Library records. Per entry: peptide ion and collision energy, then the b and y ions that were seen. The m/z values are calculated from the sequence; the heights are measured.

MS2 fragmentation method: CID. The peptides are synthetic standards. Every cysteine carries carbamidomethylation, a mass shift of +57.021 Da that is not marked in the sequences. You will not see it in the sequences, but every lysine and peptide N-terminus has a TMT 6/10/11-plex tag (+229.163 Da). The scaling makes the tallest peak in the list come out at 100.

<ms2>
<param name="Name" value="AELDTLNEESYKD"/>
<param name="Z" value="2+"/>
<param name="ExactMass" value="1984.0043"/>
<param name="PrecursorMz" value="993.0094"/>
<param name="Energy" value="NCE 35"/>
<mass_to_charge>1684.8115 1555.7689 1494.7162 1442.6848 1331.6528 1327.6578 1244.6207 1226.6102 1115.5781 1113.5261 999.4832 926.4907 872.4927 870.4406 759.4086 741.3980 658.3609 654.3660 543.3340 500.2452 491.3027 430.2499 301.2073</mass_to_charge>
<h>9 20 7 20 11 95 30 19 28 37 5 89 21 27 19 48 100 10 18 1 10 27 5</h>
<annotation>"y12+" "y11+" "b11+" "y10+" "b10+" "y9+" "b9+" "y8+" "b8+" "y7+" "y6+" "b12++" "b6+" "y5+" "b5+" "y4+" "b4+" "y3+" "b3+" "y6++" "y2+" "b2+" "b1+"</annotation>
</ms2>

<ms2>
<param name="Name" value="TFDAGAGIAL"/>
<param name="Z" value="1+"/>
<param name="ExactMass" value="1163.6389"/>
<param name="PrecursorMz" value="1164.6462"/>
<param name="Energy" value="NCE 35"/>
<mass_to_charge>1033.5516 962.5145 849.4304 792.4089 721.3718 664.3503 593.3132 478.2863</mass_to_charge>
<h>76 100 47 30 15 15 50 4</h>
<annotation>"b9+" "b8+" "b7+" "b6+" "b5+" "b4+" "b3+" "b2+"</annotation>
</ms2>

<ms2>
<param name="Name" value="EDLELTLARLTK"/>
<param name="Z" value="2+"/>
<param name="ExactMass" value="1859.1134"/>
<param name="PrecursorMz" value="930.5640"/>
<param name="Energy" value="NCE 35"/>
<mass_to_charge>1501.9152 1484.8522 1386.8882 1383.8044 1273.8041 1270.7205 1144.7615 1114.6193 1043.5822 1031.6775 829.4504 817.5457 751.4612 746.5086 742.9297 716.3664 693.9477 692.4059 637.4057 635.8638 590.4075 587.3238 572.8844 516.3423 477.3234 474.2397 376.2757 359.2128</mass_to_charge>
<h>13 12 39 5 12 8 29 8 5 17 16 12 24 8 8 33 100 2 3 6 12 10 20 1 8 44 12 8</h>
<annotation>"y11+" "b11+" "y10+" "b10+" "y9+" "b9+" "y8+" "b8+" "b7+" "y7+" "b5+" "y5+" "y11++" "y4+" "b11++" "b4+" "y10++" "b10++" "y9++" "b9++" "y3+" "b3+" "y8++" "y7++" "y2+" "b2+" "y1+" "b1+"</annotation>
</ms2>

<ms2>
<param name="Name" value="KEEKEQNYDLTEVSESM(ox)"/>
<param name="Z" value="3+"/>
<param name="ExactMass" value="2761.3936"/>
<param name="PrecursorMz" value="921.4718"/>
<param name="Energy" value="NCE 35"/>
<mass_to_charge>1303.5359 1299.1812 1255.6652 1191.1438 1147.6278 1098.0936 1033.5723 1026.4296 983.0485 926.5064 868.9929 845.5133 798.3186 787.4613 730.4398 716.4707 697.2709 666.4105 601.8892 587.4281 568.2283 469.1599 382.1279 358.7390</mass_to_charge>
<h>5 18 55 25 100 80 21 1 27 27 14 3 2 11 5 3 1 7 2 3 4 7 1 1</h>
<annotation>"y11+" "b16++" "b15++" "b14++" "b13++" "b12++" "b11++" "y9+" "b10++" "b9++" "b8++" "b3+" "y7+" "b7++" "b6++" "b2+" "y6+" "b5++" "b4++" "b1+" "y5+" "y4+" "y3+" "b2++"</annotation>
</ms2>

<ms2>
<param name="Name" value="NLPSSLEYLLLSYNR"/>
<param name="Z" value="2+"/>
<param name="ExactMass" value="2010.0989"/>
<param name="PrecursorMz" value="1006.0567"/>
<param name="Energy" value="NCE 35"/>
<mass_to_charge>1836.9945 1667.9003 1559.8882 1554.8163 1472.8562 1457.7634 1370.7314 1359.7721 1283.6995 1246.6881 1170.6154 1133.6040 1041.5728 970.5406 878.5094 841.4981 834.4538 765.4254 729.3854 728.4140 652.3413 642.3533 641.3820 554.3500 539.2573 457.2972 452.2252 344.2131</mass_to_charge>
<h>4 11 2 100 10 7 8 16 7 18 12 16 24 23 8 7 1 10 2 7 9 1 5 1 11 35 2 31</h>
<annotation>"b14+" "y14+" "b12+" "y13+" "b11+" "y12+" "y11+" "b10+" "y10+" "b9+" "y9+" "b8+" "y8+" "b7+" "y7+" "b6+" "y14++" "y6+" "y12++" "b5+" "y5+" "y10++" "b4+" "b3+" "y4+" "b2+" "y3+" "b1+"</annotation>
</ms2>

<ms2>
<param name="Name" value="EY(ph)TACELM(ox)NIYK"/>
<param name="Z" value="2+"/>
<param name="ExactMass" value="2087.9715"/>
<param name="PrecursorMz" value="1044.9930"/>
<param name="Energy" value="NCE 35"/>
<mass_to_charge>1730.7732 1713.7103 1550.6470 1487.7435 1437.5629 1386.6959 1323.5200 1315.6588 1176.4846 1155.6282 1063.4005 1026.5856 934.3579 913.5015 774.3273 766.4661 744.3754 703.2902 693.8516 652.4232 602.2424 539.3391 376.2757 359.2128</mass_to_charge>
<h>10 31 47 22 18 18 27 20 58 15 49 68 42 28 29 54 2 16 2 26 23 100 57 13</h>
<annotation>"y11+" "b11+" "b10+" "y10+" "b9+" "y9+" "b8+" "y8+" "b7+" "y7+" "b6+" "y6+" "b5+" "y5+" "b4+" "y4+" "y10++" "b3+" "y9++" "y3+" "b2+" "y2+" "y1+" "b1+"</annotation>
</ms2>

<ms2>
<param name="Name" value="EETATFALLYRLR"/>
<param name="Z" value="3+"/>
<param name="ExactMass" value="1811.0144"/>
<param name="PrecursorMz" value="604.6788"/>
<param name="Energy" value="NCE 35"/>
<mass_to_charge>1368.7249 1205.6615 1092.5775 1051.6411 979.4934 908.4563 904.5727 833.5356 819.4587 762.9166 761.3879 727.4117 720.4515 662.8904 660.3402 612.3666 607.3674 589.3031 576.8480 526.3242 488.2554 452.7900 444.3041 417.2714 360.7294 359.2128 304.1874 288.2030 175.1190</mass_to_charge>
<h>1 3 15 3 50 21 7 15 72 100 54 19 26 29 35 4 16 18 13 15 19 13 7 16 10 10 4 13 9</h>
<annotation>"b10+" "b9+" "b8+" "y8+" "b7+" "b6+" "y7+" "y6+" "b12++" "b11++" "b5+" "y12++" "y5+" "y11++" "b4+" "y10++" "y4+" "b3+" "y9++" "y8++" "b2+" "y7++" "y3+" "y6++" "y5++" "b1+" "y4++" "y2+" "y1+"</annotation>
</ms2>

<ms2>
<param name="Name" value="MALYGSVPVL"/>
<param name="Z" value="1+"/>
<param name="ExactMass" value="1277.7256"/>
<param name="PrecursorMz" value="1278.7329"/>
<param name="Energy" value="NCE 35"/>
<mass_to_charge>1147.6383 1048.5698 951.5171 852.4487 765.4167 708.3952 545.3318 432.2478</mass_to_charge>
<h>21 2 100 46 10 13 9 4</h>
<annotation>"b9+" "b8+" "b7+" "b6+" "b5+" "b4+" "b3+" "b2+"</annotation>
</ms2>

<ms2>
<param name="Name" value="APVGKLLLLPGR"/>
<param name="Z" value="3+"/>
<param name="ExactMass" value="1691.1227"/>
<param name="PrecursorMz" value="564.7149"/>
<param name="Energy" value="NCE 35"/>
<mass_to_charge>781.5294 759.5128 696.4686 682.4757 668.4454 647.9423 625.9337 598.4080 569.8973 569.3916 555.3613 512.8496 497.3285 456.3076 442.2773 329.1932 301.2073 175.1190</mass_to_charge>
<h>4 8 100 39 10 2 43 6 8 11 8 19 2 11 7 8 17 3</h>
<annotation>"y7+" "b11++" "y11++" "b9++" "y6+" "y10++" "b8++" "y9++" "y8++" "b7++" "y5+" "b6++" "b3+" "b5++" "y4+" "y3+" "b1+" "y1+"</annotation>
</ms2>

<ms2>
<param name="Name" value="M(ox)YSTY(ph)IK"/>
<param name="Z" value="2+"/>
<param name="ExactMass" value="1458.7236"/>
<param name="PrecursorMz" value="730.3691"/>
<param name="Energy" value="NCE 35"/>
<mass_to_charge>1084.4624 1083.5325 971.3783 920.4692 833.4371 732.3895 627.3010 540.2689 489.3598 460.7382 377.2056 376.2757</mass_to_charge>
<h>92 87 10 100 46 2 35 56 26 1 62 87</h>
<annotation>"b6+" "y6+" "b5+" "y5+" "y4+" "y3+" "b3+" "b2+" "y2+" "y5++" "b1+" "y1+"</annotation>
</ms2>

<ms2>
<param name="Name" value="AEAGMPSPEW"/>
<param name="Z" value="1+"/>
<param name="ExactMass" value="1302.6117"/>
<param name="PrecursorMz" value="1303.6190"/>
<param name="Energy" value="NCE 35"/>
<mass_to_charge>1099.5292 1003.4189 874.3763 873.4338 786.4017 746.3178 689.3490 615.2773 558.3085 501.2870 431.1925 430.2499</mass_to_charge>
<h>52 3 4 42 6 2 100 10 46 15 6 15</h>
<annotation>"b9+" "y9+" "y8+" "b7+" "b6+" "y6+" "b5+" "y5+" "b4+" "b3+" "y3+" "b2+"</annotation>
</ms2>

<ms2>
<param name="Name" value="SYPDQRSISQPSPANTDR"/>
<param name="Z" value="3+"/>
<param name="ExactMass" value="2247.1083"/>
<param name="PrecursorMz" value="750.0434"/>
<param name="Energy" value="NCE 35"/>
<mass_to_charge>1272.6179 1185.5858 1072.5018 1037.5056 966.4639 929.4683 884.9323 872.4468 857.4112 788.4019 778.8924 714.8631 696.3595 692.3453 673.3264 632.3302 488.7561 480.2656 317.2022</mass_to_charge>
<h>2 1 2 32 3 2 3 1 10 4 72 2 6 100 3 1 2 8 3</h>
<annotation>"y12+" "y11+" "y10+" "b17++" "y17++" "b15++" "y16++" "b14++" "y8+" "b12++" "y14++" "y13++" "b10++" "b4+" "y6+" "b9++" "b6++" "b2+" "b1+"</annotation>
</ms2>